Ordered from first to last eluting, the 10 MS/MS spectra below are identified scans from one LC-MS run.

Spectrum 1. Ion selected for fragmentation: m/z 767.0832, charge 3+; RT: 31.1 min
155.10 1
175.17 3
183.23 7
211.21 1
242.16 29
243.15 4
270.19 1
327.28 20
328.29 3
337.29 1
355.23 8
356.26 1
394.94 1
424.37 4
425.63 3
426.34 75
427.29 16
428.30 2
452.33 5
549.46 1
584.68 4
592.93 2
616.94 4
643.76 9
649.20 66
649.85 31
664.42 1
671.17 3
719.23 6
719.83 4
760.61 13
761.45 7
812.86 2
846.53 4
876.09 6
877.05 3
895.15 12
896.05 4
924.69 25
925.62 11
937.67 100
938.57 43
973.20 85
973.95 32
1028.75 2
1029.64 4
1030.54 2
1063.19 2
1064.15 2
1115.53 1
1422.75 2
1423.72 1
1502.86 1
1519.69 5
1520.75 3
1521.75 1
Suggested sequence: SGPLPPPPSERPPPPVRDPPGR, probability 90%
Fragment annotation:
mz,ion
175.17,y1
242.16,b3
327.28,a4
355.23,b4
356.26,b4 M+1
424.37,a5
426.34,y4
427.29,y4 M+1
452.33,b5
616.94,y17+++
649.20,y18+++
671.17,y12++
719.23,y20+++
876.09,y16++
924.69,y17++
937.67,b18++
973.20,y18++
1029.64,y19++
1063.19,b21++

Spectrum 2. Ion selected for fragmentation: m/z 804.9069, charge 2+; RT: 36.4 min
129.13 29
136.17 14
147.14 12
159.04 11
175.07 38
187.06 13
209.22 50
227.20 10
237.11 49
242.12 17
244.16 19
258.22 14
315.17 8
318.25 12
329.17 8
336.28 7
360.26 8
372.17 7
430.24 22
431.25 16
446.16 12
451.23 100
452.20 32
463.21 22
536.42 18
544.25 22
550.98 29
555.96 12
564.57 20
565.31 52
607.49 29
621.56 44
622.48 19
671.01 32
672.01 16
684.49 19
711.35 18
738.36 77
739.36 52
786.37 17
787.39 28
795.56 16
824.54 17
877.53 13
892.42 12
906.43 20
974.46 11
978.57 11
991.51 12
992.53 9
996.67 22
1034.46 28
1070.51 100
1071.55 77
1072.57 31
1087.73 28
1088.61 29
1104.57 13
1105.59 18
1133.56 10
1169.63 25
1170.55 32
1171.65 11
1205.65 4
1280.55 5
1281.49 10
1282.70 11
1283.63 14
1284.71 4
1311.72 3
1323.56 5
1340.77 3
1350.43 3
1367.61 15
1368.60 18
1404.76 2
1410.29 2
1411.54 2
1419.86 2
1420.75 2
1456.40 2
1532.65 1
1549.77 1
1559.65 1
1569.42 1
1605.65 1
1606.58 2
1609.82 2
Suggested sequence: LQSFVKEQLEECR, probability 90%
Fragment annotation:
mz,ion
175.07,y1
242.12,b2
329.17,b3
536.42,y4
684.49,y11++
906.43,y7
1034.46,y8
1133.56,y9
1280.55,y10
1350.43,y11-NH3
1367.61,y11

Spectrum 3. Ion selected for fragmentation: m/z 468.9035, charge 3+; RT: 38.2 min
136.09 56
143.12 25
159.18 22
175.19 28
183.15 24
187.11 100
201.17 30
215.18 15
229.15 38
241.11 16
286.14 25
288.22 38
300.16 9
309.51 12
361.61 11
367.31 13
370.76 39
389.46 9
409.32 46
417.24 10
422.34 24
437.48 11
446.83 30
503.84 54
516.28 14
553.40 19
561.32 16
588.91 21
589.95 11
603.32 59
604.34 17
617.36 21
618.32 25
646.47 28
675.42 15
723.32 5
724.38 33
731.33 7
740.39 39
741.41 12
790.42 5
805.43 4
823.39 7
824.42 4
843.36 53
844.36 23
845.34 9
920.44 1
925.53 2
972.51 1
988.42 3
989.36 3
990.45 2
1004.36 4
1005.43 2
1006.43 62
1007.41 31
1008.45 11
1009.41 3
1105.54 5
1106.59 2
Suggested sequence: IDAVYCHSVELR, probability 90%
Fragment annotation:
mz,ion
136.09,imm(Y)
175.19,y1
201.17,a2
229.15,b2
288.22,y2
300.16,b3
370.76,y6++
417.24,y3
422.34,y7++
503.84,y8++
516.28,y4
553.40,y9++
588.91,y10++
603.32,y5
604.34,y5 M+1
646.47,y11++
723.32,y6-NH3
740.39,y6
741.41,y6 M+1
843.36,y7
844.36,y7 M+1
988.42,b9
989.36,y8-NH3
990.45,y8-NH3 M+1
1006.43,y8
1007.41,y8 M+1
1105.54,y9
1106.59,y9 M+1

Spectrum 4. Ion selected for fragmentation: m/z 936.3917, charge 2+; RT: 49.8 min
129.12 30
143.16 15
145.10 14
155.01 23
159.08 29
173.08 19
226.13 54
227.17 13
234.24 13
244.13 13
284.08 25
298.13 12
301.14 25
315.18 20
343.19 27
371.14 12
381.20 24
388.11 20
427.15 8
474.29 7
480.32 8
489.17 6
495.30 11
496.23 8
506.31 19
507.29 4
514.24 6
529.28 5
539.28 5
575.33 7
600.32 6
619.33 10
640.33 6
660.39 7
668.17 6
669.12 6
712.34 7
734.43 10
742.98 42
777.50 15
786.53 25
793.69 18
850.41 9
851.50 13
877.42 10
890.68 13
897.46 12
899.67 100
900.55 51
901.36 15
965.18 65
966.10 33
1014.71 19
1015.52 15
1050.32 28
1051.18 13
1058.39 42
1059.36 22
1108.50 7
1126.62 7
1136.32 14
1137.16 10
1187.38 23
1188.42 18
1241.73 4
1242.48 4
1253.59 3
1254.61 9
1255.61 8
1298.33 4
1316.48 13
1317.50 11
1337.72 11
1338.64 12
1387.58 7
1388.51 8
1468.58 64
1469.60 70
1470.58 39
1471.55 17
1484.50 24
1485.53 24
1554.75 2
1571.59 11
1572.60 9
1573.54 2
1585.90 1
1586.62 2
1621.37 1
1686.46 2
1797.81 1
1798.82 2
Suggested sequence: WNSPAEEGSSDCEVFSK, probability 90%
Fragment annotation:
mz,ion
129.12,y1-H2O
234.24,y2
284.08,b2-NH3
301.14,b2
371.14,b3-NH3
381.20,y3
388.11,b3
480.32,y4
539.28,b5-NH3
668.17,b6-NH3
712.34,y6
742.98,y14++
786.53,y15++
1058.39,y10
1059.36,y10 M+1
1187.38,y11
1188.42,y11 M+1
1298.33,y12-H2O
1316.48,y12
1317.50,y12 M+1
1387.58,y13
1484.50,y14
1485.53,y14 M+1
1571.59,y15
1572.60,y15 M+1

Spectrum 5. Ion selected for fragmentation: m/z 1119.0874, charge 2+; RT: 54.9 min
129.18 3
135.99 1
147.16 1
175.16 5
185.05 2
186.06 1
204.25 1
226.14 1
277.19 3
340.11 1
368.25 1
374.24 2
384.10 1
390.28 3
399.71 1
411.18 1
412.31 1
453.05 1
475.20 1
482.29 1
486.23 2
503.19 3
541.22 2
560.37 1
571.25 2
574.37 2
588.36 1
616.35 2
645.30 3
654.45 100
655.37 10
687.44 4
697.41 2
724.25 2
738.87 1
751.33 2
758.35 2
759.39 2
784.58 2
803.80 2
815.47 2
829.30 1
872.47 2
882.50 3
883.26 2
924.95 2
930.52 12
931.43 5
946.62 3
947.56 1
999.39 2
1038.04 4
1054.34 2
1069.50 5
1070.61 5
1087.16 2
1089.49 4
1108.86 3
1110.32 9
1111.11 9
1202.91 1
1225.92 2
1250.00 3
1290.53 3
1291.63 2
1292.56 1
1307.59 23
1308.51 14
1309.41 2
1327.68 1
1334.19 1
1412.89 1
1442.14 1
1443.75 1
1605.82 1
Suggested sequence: YLLLLAAGDPREEVHGEAQR, probability 99%
Fragment annotation:
mz,ion
175.16,y1
277.19,b2
374.24,y3
390.28,b3
616.35,b5
645.30,y11-H2O++
654.45,y11++
687.44,b6
930.52,b9
931.43,b9 M+1
1038.04,y19++
1054.34,y9
1110.32,prec-H2O++
1290.53,y11-NH3
1291.63,y11-NH3 M+1
1307.59,y11
1308.51,y11 M+1

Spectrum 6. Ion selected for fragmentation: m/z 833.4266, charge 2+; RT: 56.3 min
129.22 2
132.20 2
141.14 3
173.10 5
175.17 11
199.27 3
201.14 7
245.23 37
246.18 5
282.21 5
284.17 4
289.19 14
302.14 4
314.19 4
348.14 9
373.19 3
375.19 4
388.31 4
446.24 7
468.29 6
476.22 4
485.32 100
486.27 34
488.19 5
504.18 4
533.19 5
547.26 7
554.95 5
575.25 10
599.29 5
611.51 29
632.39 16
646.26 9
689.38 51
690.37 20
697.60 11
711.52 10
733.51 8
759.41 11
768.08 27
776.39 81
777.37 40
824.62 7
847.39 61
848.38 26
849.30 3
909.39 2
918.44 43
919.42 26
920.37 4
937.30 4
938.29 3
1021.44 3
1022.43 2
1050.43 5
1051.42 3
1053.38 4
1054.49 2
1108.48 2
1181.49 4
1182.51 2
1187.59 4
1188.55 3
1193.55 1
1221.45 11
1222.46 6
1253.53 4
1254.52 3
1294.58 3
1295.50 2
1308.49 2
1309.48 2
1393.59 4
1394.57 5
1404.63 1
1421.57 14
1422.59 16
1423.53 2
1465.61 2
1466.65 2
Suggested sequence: ISRQQYQNALMASR, probability 95%
Fragment annotation:
mz,ion
173.10,a2
175.17,y1
201.14,b2
245.23,y2-NH3
468.29,b4-NH3
485.32,b4
486.27,b4 M+1
646.26,y11-H2O++
733.51,y12++
759.41,b6-NH3
768.08,y13-H2O++
776.39,b6
777.37,b6 M+1
824.62,prec-H2O++
1181.49,y10
1182.51,y10 M+1
1404.63,b12

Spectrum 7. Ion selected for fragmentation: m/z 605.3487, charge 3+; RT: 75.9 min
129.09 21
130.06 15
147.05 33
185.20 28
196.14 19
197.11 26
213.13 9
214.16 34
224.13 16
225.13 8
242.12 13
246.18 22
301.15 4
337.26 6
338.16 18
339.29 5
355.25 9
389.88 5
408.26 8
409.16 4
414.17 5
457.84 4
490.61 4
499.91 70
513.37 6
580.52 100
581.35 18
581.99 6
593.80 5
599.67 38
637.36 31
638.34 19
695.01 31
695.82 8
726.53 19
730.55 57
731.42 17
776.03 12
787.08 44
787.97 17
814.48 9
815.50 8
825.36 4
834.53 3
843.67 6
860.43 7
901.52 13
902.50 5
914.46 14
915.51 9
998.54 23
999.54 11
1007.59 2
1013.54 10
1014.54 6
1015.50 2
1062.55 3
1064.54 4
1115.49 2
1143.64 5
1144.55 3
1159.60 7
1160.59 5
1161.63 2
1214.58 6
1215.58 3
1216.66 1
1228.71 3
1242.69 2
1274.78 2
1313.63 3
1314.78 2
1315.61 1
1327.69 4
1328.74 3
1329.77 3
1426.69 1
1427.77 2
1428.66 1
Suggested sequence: QLLANDPFFRVPAVVK, probability 99%
Fragment annotation:
mz,ion
129.09,y1-H2O
147.05,y1
214.16,a2
224.13,b2-H2O
242.12,b2
246.18,y2
337.26,b3-H2O
338.16,b3-NH3
355.25,b3
408.26,b4-H2O
513.37,y5
580.52,y10++
599.67,prec-H2O+++
695.01,y12++
726.53,b13-H2O++
730.55,y13++
776.03,b14-H2O++
787.08,y14++
843.67,y15++
1062.55,y9
1159.60,y10
1160.59,y10 M+1
1274.78,y11

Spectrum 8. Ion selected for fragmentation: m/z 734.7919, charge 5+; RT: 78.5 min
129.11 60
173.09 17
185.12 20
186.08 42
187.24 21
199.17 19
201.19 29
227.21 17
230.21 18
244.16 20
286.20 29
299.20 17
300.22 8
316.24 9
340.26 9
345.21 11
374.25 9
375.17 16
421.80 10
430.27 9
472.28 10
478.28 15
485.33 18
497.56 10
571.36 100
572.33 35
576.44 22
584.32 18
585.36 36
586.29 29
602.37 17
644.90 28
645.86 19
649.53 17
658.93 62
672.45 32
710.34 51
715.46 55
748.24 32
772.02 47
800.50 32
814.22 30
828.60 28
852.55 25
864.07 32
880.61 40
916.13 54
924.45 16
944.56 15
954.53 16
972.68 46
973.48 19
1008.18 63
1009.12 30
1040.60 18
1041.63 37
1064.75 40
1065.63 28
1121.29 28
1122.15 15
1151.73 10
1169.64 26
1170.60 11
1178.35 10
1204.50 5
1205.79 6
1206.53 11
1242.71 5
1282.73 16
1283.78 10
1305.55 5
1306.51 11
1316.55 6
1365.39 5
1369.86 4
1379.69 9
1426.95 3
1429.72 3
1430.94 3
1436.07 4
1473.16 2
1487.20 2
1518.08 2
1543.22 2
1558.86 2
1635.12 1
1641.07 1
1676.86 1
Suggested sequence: ISMDHPHHTLFIILALANANRDEFLTKPEVAR, probability 99%
Fragment annotation:
mz,ion
173.09,a2 or y3++
201.19,b2
286.20,y5++
345.21,y3
478.28,b8++
571.36,y5
572.33,y5 M+1
584.32,b5
585.36,b10++
658.93,b11++
672.45,y18+++
710.34,y19+++
715.46,b12++
748.24,y20+++
772.02,b13++
800.50,y7
828.60,b14++ or y22-H2O+++
864.07,b15++
880.61,y15++
916.13,y16++
972.68,y17++
1008.18,y18++
1064.75,y19++
1121.29,y20++
1169.64,b10
1170.60,b10 M+1
1305.55,b23++
1316.55,b11
1379.69,b24++
1429.72,b12
1436.07,b25++

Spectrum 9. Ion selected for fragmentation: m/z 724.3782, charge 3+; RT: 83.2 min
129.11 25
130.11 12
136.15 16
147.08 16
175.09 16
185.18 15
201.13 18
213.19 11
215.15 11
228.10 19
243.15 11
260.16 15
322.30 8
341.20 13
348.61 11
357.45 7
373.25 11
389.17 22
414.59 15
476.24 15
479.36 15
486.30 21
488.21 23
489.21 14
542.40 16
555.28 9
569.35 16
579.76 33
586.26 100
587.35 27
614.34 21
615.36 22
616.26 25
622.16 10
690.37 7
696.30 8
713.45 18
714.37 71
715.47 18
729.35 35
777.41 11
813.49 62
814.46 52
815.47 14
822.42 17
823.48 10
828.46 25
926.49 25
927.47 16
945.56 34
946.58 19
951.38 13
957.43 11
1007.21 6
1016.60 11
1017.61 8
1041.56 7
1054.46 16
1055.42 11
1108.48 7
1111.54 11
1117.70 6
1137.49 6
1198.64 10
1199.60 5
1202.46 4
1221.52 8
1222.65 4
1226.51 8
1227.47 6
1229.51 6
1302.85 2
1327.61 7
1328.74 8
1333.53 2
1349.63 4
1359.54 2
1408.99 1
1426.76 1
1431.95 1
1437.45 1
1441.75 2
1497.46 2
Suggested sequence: ALHQGDSLECTAMTVQILLK, probability 90%
Fragment annotation:
mz,ion
129.11,y1-H2O
147.08,y1
185.18,b2
243.15,y2-NH3
260.16,y2
322.30,b3
357.45,y6++
373.25,y3
476.24,b9++
486.30,y4
569.35,b11-H2O++
614.34,y5
622.16,b6
713.45,y6
814.46,y7
815.47,y7 M+1
822.42,b8
823.48,b8 M+1
945.56,y8
946.58,y8 M+1
951.38,b9
1016.60,y9
1017.61,y9 M+1
1041.56,y19-H2O++
1054.46,b10
1055.42,b10 M+1
1117.70,y10
1137.49,b11-H2O
1226.51,b12
1227.47,b12 M+1
1349.63,y12

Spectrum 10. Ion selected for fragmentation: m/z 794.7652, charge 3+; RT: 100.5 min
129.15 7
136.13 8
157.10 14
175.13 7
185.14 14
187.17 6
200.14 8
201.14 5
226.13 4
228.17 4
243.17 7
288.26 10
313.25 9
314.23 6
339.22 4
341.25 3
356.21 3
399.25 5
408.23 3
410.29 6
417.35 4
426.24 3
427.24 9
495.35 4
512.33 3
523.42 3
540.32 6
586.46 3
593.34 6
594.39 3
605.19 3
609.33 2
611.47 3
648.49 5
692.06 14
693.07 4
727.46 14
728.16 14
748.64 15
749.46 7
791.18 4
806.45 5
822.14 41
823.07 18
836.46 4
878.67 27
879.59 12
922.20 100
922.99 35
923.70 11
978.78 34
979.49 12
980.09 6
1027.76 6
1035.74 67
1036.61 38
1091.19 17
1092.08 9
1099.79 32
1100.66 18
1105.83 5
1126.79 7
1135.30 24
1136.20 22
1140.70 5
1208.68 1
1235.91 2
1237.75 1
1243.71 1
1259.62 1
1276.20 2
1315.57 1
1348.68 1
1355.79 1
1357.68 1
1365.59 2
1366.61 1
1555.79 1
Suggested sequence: IAQNLSIFLSSFRVPYEEIR, probability 99%
Fragment annotation:
mz,ion
136.13,imm(Y)
157.10,a2 or y1-H2O
175.13,y1
185.14,b2
288.26,y2
313.25,b3
410.29,b4-NH3
417.35,y3
427.24,b4
512.33,a5
523.42,b5-NH3
540.32,b5
648.49,y10++
692.06,y11++
727.46,y18-H2O+++
748.64,y12++
806.45,y6
822.14,y13++
878.67,y14++
922.20,y15++
978.78,y16++
1035.74,y17++
1099.79,y18++
1135.30,y19++
1208.68,y9

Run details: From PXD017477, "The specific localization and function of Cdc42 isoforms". Organism: Homo sapiens. The study asks whether the two splice isoforms of CDC42, the ubiquitous (CDC42u) and the brain isoform (CDC42b), bind different partners. GFP-tagged constitutively active forms of each isoform, and a GFP-only control, were expressed in HEK cells and pulled down with GFP-Trap beads. Co-precipitated proteins were identified by LC-MS/MS with 4 replicates per condition. Conditions of this sample: strain: HEK; material: cell lysate; extract: GFP-Trap immunoprecipitation, on-bead trypsin/LysC digest; time: 2 days after transfection. The protein sample was treated with trypsin for digestion. Instrument: Orbitrap Fusion (fragmentation by HCD). MS2 resolution: low (0.5 m/z tolerance).